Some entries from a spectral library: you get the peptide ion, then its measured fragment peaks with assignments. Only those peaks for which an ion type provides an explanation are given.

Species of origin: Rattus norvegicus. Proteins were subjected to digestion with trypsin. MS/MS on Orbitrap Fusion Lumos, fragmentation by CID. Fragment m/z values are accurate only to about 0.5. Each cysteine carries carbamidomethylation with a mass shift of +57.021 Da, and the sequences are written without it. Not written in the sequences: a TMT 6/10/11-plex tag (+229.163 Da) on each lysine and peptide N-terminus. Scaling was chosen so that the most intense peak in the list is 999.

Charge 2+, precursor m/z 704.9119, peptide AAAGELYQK
	301.32 (279) (b_1)
	372.21 (255) (b_2)
	376.33 (483) (y_1)
	443.28 (284) (b_3)
	500.39 (198) (b_4)
	504.33 (349) (y_2)
	629.25 (585) (b_5)
	667.41 (447) (y_3)
	696.06 (999) (precursor-H2O²⁺)
	742.46 (643) (b_6)
	780.52 (425) (y_4)
	905.48 (306) (b_7)
	909.43 (153) (y_5)
	966.50 (562) (y_6)
	1033.58 (351) (b_8)
	1037.52 (314) (y_7)
	1108.65 (576) (y_8)
Probability correct: 99%

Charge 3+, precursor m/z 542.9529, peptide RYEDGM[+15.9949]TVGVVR
	397.36 (999) (b_4²⁺)
	511.43 (214) (y_5-H2O)
	537.21 (559) (precursor-H2O³⁺)
	677.54 (226) (b_10²⁺)
	834.43 (245) (y_8)
	835.40 (102) (y_8 iso1)
Probability correct: 99%